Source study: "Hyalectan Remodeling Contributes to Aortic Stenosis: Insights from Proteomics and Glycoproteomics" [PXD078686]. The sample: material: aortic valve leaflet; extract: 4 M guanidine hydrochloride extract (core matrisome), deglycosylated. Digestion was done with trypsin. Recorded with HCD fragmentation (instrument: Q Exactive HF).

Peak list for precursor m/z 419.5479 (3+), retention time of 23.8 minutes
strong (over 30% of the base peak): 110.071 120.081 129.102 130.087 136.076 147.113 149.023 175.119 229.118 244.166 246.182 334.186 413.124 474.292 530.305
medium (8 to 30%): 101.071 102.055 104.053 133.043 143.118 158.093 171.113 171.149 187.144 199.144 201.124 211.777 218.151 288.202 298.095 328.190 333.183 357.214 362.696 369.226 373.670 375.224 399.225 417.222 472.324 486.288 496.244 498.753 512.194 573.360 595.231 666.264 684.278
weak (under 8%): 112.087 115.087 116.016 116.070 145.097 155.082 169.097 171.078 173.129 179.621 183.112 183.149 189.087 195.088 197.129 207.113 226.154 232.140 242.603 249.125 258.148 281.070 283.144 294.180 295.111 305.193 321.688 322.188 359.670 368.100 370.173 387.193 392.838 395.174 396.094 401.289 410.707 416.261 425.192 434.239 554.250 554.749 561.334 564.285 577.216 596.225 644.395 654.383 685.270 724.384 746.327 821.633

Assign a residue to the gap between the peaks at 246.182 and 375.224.
The step is 129.042; glutamate (E) has residue mass 129.043 and matches it.

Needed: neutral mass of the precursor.
Multiplying (m/z − 1.00728) by 3 gives a neutral mass of 1255.622 Da.

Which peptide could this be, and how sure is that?
#1 C(+57.02)HDVTAVVEVK [almost certain]

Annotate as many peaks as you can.
147.113  y1
246.182  y2
375.224  y3
474.292  y4
573.360  y5
644.395  y6
298.095  b2
413.124  b3
512.194  b4
684.278  b6
129.102  y1-18
130.087  y1-17
357.214  y3-18
595.231  b5-18
666.264  b6-18
133.043  a1
328.190  int. VVE
399.225  int. AVVE
102.055  imm. E
110.071  imm. H